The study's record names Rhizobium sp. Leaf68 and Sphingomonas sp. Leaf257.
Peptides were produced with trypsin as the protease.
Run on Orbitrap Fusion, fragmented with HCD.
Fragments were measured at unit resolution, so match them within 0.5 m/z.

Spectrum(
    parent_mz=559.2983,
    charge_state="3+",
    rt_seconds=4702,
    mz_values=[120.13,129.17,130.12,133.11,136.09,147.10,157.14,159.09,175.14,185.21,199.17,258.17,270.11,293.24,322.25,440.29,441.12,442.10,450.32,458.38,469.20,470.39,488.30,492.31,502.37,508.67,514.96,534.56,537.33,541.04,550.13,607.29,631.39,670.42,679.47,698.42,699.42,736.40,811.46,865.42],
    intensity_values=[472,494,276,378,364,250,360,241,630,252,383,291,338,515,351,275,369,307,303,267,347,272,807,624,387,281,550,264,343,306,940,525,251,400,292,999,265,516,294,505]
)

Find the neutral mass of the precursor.
Neutral mass = 3 × (m/z − 1.00728) = 1674.873 Da.

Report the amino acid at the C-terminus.
Arginine, R.

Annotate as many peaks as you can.
mz,ion
175.14,y1 +R
322.25,y2 +F
492.31,y4 +GI
607.29,y5 +D
736.40,y6 +E
865.42,y7 +E
488.30,b4
293.24,b5 2+ +P
698.42,b6 +L
811.46,b7 +L
157.14,y1-H2O
120.13,imm F
136.09,imm Y
699.42,b6 isotope

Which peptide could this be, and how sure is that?
* ARPYPLLEEDGIFR (very high)